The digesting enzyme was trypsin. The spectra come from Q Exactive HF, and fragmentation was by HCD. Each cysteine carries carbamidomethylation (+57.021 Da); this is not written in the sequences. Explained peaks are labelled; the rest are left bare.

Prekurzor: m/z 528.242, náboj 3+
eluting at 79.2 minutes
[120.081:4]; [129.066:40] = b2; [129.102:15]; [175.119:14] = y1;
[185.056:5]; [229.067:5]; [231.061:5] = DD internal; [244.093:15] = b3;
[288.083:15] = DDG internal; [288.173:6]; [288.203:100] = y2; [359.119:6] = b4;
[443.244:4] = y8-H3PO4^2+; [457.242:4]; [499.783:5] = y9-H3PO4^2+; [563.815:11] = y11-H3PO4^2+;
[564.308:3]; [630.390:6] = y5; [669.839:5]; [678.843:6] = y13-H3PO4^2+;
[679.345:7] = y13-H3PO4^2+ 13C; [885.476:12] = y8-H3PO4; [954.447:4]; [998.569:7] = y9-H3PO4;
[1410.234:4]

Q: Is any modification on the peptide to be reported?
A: Yes, the peptide carries phosphorylation on S8.

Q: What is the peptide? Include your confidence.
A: GADDGAIS(ph)ADKVDIR 0.99

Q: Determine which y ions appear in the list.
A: y1, y2 and y5.

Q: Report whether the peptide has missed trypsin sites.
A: The missed-cleavage count is 1, with no cut after K11.